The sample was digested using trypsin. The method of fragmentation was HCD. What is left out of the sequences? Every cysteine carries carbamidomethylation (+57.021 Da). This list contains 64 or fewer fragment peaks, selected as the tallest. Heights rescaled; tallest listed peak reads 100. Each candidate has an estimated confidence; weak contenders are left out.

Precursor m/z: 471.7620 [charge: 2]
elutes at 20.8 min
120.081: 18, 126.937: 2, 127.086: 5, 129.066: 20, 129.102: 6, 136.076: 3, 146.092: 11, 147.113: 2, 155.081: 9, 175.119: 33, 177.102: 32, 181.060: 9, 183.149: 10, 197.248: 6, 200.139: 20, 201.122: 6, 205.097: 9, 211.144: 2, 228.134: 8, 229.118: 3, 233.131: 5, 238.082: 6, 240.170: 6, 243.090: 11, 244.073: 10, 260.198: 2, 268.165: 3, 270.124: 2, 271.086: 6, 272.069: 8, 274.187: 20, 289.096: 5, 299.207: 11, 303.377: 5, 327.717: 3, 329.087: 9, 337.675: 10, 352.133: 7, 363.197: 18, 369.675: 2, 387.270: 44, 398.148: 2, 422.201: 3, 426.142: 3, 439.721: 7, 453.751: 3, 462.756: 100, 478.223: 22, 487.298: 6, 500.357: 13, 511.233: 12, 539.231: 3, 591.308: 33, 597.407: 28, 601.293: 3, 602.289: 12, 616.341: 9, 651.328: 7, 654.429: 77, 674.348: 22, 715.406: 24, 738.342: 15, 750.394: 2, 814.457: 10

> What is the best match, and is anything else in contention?
QCGPILVR (prob. 99%)

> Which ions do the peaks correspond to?
- y1, 175.119
- y2, 274.187
- y3, 387.270
- y4, 500.357
- y5, 597.407
- y5^2+, 299.207
- y6, 654.429
- y6^2+, 327.717
- y7, 814.457
- b2, 289.096
- b2-H2O, 271.086
- b2-NH3, 272.069
- b3-NH3, 329.087
- b4-NH3, 426.142
- b5-NH3, 539.231
- b6-H2O, 651.328
- b7-H2O, 750.394
- precursor-H2O^2+, 462.756
- int GP-CO, 127.086
- int GP, 155.081
- int PI-CO, 183.149
- int PI, 211.144
- int GPI, 268.165

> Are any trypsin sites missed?
Zero missed sites.

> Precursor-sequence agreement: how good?
-2.4 ppm, based on a calculated m/z of 471.7631.

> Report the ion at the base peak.
That peak, m/z 462.756, is precursor-H2O^2+: the whole peptide after loss of water.